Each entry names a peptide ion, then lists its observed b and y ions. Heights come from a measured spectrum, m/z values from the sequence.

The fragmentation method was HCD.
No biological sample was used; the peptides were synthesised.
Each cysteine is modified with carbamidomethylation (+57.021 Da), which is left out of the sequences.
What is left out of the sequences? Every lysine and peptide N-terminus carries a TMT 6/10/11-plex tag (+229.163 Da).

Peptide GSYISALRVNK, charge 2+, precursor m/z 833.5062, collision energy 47
287.192, 380 b_1
374.224, 810 b_2
376.276, 320 y_1
490.319, 290 y_2
537.287, 1000 b_3
539.316, 40 b_8²⁺
589.387, 210 y_3
650.371, 490 b_4
737.403, 590 b_5
745.488, 30 y_4
808.440, 370 b_6
921.524, 180 b_7
929.609, 20 y_6
1016.641, 30 y_7
1077.625, 40 b_8
1129.725, 40 y_8

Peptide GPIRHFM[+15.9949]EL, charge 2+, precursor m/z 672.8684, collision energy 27
287.192, 300 b_1
395.748, 150 b_5²⁺
408.180, 100 y_3
469.282, 200 b_6²⁺
497.328, 80 b_3
542.800, 330 b_7²⁺
607.321, 1000 b_8²⁺
653.430, 290 b_4
692.307, 300 y_5
790.489, 70 b_5
848.408, 50 y_6
937.557, 60 b_6
1058.545, 100 y_8

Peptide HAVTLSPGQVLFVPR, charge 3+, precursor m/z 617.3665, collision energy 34
175.119, 70 y_1
219.637, 50 b_2²⁺
269.171, 150 b_3²⁺
272.172, 340 y_2
316.200, 20 y_5²⁺
319.695, 380 b_4²⁺
367.229, 340 b_1
371.240, 210 y_3
376.237, 70 b_5²⁺
419.753, 180 b_6²⁺
438.266, 350 b_2
468.279, 170 b_7²⁺
496.790, 50 b_8²⁺
506.801, 330 y_9²⁺
518.309, 700 y_4
537.335, 560 b_3
550.317, 50 y_10²⁺
560.819, 150 b_9²⁺
610.353, 120 b_10²⁺
631.393, 1000 y_5
638.382, 580 b_4
730.461, 550 y_6
751.466, 410 b_5
838.498, 710 b_6
858.520, 180 y_7
915.541, 430 y_8
935.551, 40 b_7
992.573, 50 b_8
1012.594, 820 y_9
1099.626, 200 y_10
1120.631, 60 b_9
1212.710, 30 y_11

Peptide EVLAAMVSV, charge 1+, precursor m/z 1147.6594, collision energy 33
359.213, 310 b_1
458.281, 460 b_2
571.365, 560 b_3
642.402, 780 b_4
713.440, 1000 b_5
844.480, 680 b_6
943.548, 350 b_7
1030.580, 100 b_8

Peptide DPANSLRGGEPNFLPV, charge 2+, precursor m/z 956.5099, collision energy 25
215.139, 150 y_2
328.223, 20 y_3
345.197, 220 b_1
613.820, 40 b_10²⁺
686.387, 30 y_6
719.368, 20 b_12²⁺
792.902, 150 b_13²⁺
849.444, 1000 b_14²⁺
897.970, 30 b_15²⁺
1226.633, 40 b_10
1567.823, 70 y_15
1697.881, 30 b_14

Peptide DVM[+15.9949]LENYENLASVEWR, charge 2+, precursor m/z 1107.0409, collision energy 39
175.119, 290 y_1
345.197, 1000 b_1
361.198, 750 y_2
444.266, 470 b_2
490.241, 70 y_3
589.309, 50 y_4
591.301, 160 b_3
676.341, 90 y_5
704.385, 50 b_4
747.378, 100 y_6
833.428, 50 b_5
860.462, 80 y_7
947.471, 70 b_6
974.505, 180 y_8
1103.548, 90 y_9
1239.576, 20 b_8
1266.611, 70 y_10
1380.654, 110 y_11
1509.697, 50 y_12
1622.781, 30 y_13

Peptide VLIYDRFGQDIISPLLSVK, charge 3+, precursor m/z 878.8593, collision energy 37
329.239, 318 b_1
376.276, 523 y_1
442.323, 182 b_2
475.344, 182 y_2
495.303, 45 b_6²⁺
555.407, 159 b_3
562.376, 443 y_3
597.348, 45 b_8²⁺
661.377, 34 b_9²⁺
675.460, 239 y_4
718.470, 45 b_4
718.890, 1000 b_10²⁺
775.432, 273 b_11²⁺
788.544, 80 y_5
831.974, 182 b_12²⁺
833.497, 159 b_5
875.490, 216 b_13²⁺
885.597, 341 y_6
901.541, 148 y_14²⁺
924.017, 34 b_14²⁺
972.629, 250 y_7
980.559, 114 b_15²⁺
1037.101, 68 b_16²⁺
1040.586, 34 y_16²⁺
1080.617, 34 b_17²⁺
1085.713, 91 y_8
1097.128, 45 y_17²⁺
1153.670, 136 y_18²⁺
1198.797, 91 y_9
1436.774, 68 b_10

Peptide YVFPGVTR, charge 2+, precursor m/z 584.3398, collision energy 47
175.119, 790 y_1
276.167, 100 y_2
393.234, 1000 b_1
492.302, 890 b_2
529.309, 410 y_5
639.370, 710 b_3
676.378, 150 y_6
736.423, 70 b_4
775.446, 80 y_7
793.445, 310 b_5
993.561, 60 b_7

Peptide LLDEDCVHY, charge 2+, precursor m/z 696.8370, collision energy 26
182.081, 10 y_1
319.140, 650 y_2
343.254, 50 b_1
418.208, 40 y_3
456.338, 60 b_2
571.365, 200 b_3
578.239, 90 y_4
606.300, 640 b_8²⁺
693.266, 30 y_5
700.408, 90 b_4
815.435, 320 b_5
822.309, 70 y_6
937.336, 20 y_7
975.465, 590 b_6
1050.420, 40 y_8
1074.534, 1000 b_7